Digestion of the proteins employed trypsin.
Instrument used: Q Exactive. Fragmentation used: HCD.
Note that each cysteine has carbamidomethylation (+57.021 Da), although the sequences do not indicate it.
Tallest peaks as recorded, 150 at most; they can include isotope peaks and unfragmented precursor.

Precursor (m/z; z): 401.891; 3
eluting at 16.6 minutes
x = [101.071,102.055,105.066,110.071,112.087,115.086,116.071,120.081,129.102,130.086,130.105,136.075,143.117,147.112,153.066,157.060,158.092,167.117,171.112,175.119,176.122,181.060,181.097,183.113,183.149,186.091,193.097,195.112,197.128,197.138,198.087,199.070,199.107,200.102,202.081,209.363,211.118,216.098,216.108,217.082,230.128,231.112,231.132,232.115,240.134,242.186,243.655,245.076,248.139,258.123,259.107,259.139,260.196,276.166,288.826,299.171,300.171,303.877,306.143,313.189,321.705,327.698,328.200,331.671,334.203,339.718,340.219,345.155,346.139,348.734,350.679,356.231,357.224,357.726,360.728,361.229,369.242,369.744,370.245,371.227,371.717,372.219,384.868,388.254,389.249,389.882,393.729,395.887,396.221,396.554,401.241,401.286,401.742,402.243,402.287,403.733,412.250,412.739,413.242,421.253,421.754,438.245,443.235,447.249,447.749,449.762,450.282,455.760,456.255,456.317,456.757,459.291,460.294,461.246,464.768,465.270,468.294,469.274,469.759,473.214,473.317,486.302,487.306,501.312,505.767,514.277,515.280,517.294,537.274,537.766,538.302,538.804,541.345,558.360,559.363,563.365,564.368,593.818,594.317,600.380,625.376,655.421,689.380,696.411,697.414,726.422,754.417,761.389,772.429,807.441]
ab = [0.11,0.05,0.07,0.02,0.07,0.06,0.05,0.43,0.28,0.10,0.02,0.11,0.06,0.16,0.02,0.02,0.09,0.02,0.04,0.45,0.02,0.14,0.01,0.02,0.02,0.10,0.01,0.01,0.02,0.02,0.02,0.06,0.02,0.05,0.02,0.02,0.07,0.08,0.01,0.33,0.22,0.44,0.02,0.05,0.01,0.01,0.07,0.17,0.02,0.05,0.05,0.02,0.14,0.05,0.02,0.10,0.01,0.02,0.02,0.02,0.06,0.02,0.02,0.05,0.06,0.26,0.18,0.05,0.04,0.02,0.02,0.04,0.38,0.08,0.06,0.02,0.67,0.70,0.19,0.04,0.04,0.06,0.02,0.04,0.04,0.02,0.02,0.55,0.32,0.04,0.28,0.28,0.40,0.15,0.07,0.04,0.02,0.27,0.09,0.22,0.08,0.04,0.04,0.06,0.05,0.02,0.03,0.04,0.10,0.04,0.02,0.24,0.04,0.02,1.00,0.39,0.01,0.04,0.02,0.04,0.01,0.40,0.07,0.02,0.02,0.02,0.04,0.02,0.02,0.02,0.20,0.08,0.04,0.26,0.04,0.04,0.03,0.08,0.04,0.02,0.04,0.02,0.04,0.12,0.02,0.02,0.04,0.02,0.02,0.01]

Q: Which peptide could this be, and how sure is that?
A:
1. QFSQARPLTR [0.99]

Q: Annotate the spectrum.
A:
101.07  a1
112.09  immonium R-NH3
120.08  immonium F
158.09  y1-NH3
175.12  y1
176.12  y1 isotope
198.09  int(SQ-H2O)
200.10  int(QA)
216.10  int(SQ)
243.66  y4++
248.14  a2
258.12  b2-H2O
259.11  b2-NH3
259.14  y2-NH3
276.17  y2
313.19  y5-NH3++
321.71  y5++
345.16  b3-H2O
346.14  b3-NH3
350.68  b6-H2O++
357.22  y6++
357.73  y6++ isotope
372.22  y3-NH3
389.25  y3
395.89  prec-H2O+++
396.22  prec-H2O+++ isotope
396.55  prec-H2O+++ 2nd isotope
412.25  y7-H2O++
412.74  y7-NH3++
413.24  y7-NH3++ isotope
421.25  y7++
421.75  y7++ isotope
443.24  int(SQAR)
455.76  y8-H2O++
456.26  y8-NH3++
456.76  y8-NH3++ isotope
464.77  y8++
465.27  y8++ isotope
468.29  y4-H2O
469.27  y4-NH3
473.21  b4-H2O
486.30  y4
487.31  y4 isotope
515.28  b9++
538.30  y9++
538.80  y9++ isotope
625.38  y5-NH3
696.41  y6-NH3
697.41  y6-NH3 isotope

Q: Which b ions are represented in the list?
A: b9.